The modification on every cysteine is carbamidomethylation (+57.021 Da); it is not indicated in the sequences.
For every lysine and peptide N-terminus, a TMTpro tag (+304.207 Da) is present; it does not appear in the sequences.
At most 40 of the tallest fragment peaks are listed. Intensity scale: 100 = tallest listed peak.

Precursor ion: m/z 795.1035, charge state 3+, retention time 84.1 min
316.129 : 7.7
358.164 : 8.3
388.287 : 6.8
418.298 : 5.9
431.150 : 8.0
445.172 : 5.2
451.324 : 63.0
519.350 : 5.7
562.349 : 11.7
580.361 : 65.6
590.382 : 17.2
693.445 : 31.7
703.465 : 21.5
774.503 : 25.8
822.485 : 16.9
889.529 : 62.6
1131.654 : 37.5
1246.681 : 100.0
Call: LTALADLEDWEELEK (confident)
Formula: C95[13C]14H173N19[15N]4O35
Monoisotopic mass: 2382.2816 Da
Error: +3.0 ppm
Matched intensity: 95%
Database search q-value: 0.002
Organism: Homo sapiens
Stretches of unproven order: L7-E8, W10-E11
Peaks accounted for: 316.129: int(WE), 418.298: b1, 445.172: int(WEE), 451.324: y1, 519.350: b2, 562.349: y2-H2O, 580.361: y2, 590.382: b3, 693.445: y3, 703.465: b4, 774.503: b5, 822.485: y4, 889.529: b6, 1131.654: b8, 1246.681: b9

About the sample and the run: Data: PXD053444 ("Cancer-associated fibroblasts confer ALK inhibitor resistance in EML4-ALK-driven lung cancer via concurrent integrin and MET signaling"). Organism: Homo sapiens. Sample conditions: run type: fraction series; extract: whole proteome (no phospho-enrichment); tmt channels: vehicle (DMSO) or ALK inhibitor (AL1), monoculture or coculture with fibroblasts, 4 replicates each; fraction: 13. Proteins were proteolysed with trypsin. Tandem mass spectra were obtained on Q Exactive.